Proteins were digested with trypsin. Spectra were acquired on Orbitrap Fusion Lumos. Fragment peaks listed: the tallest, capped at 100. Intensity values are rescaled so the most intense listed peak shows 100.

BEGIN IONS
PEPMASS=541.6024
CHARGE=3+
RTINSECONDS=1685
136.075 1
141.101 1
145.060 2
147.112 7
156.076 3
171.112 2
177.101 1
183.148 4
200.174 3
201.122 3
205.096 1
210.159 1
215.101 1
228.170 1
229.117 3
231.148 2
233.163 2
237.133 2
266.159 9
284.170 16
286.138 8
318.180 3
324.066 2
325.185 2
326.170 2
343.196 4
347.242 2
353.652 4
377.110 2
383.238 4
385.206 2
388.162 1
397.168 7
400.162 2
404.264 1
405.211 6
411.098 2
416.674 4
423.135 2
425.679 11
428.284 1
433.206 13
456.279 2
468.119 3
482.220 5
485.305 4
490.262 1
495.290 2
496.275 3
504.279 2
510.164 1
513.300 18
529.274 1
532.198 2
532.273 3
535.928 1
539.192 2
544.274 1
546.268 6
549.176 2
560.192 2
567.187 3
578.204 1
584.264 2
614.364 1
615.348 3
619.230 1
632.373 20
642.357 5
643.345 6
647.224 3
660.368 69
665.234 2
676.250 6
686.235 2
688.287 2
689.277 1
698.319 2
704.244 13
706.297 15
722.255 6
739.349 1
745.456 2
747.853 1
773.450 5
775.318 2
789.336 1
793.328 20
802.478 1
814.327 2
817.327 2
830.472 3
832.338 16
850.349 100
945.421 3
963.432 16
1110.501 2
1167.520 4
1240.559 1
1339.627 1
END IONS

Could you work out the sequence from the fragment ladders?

For the precursor at m/z 541.6024 in charge state 3+, the neutral mass is 1621.785 Da.

With water plus a proton (19.018) as the starting point, the y ladder from the C-terminus reads:
y1 147.112: +128.094 = K
y2 284.170: +137.058 = H
y3 383.238: +99.068 = V
y4 546.268: +163.030 = M(+31.99)
y5 706.297: +160.029 = C(+57.02)
y6 793.328: +87.031 = S
y7 850.349: +57.021 = G
y8 963.432: +113.083 = L/I
y9 1110.501: +147.069 = F
y10 1167.520: +57.019 = G
Gap between the last y ion and the whole peptide (MH+): 455.27 = a gap, left open

b-ion ladder, read starting at the N-terminus, from a single proton (1.007):
b2 228.170: +227.163 = a gap that fits K + V (order open)
b3 343.196: +115.026 = D
b4 456.279: +113.083 = L/I
b5 513.300: +57.021 = G
b6 660.368: +147.068 = F
b7 773.450: +113.082 = L/I
b8 830.472: +57.022 = G
b ion 1240.559: +410.087 = a gap, left open
b ion 1339.627: +99.068 = V
Final b -> MH+ less water: 265.16 = a gap that fits H + K (order open)

Putting the steps together: (227.163 Da)DLGFLGSC(+57.02)M(+31.99)VHK. This is not a full sequence. Each L may be isoleucine.

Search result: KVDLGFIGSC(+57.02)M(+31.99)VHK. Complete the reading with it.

- KV: calculated 227.163, observed 227.163
Its calculated mass is 1621.796 Da, and the precursor gives 1621.785.

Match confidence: 90%
What each peak is:
145.060,int. GS
147.112,y1
171.112,int. LG
177.101,int. GF-CO
200.174,a2
201.122,int. DL-CO
205.096,int. GF
210.159,b2-H2O
215.101,int. VD
228.170,b2
229.117,int. DL
237.133,int. VH
266.159,y2-H2O
284.170,y2
286.138,int. DLG
318.180,int. LGF
324.066,int. C(+57.02)M(+31.99)
325.185,b3-H2O
326.170,b3-NH3
343.196,b3
353.652,y5 2+
383.238,y3
385.206,int. VDLG
388.162,y6-H2O 2+
397.168,y6 2+
400.162,int. M(+31.99)VH
405.211,int. FIGS
411.098,int. SC(+57.02)M(+31.99)
416.674,y7-H2O 2+
423.135,int. C(+57.02)M(+31.99)V
425.679,y7 2+
428.284,a4
433.206,int. DLGF
456.279,b4
468.119,int. GSC(+57.02)M(+31.99)
482.220,y8 2+
485.305,a5
495.290,b5-H2O
496.275,b5-NH3
510.164,int. SC(+57.02)M(+31.99)V
513.300,b5
535.928,precursor-NH3 3+
546.268,y4
560.192,int. C(+57.02)M(+31.99)VH
584.264,y10 2+
632.373,a6
642.357,b6-H2O
643.345,b6-NH3
660.368,b6
689.277,y5-NH3
698.319,y12 2+
706.297,y5
745.456,a7
747.853,y13 2+
773.450,b7
775.318,y6-H2O
793.328,y6
802.478,a8
830.472,b8
832.338,y7-H2O
850.349,y7
945.421,y8-H2O
963.432,y8
1110.501,y9
1167.520,y10
1240.559,b11
1339.627,b12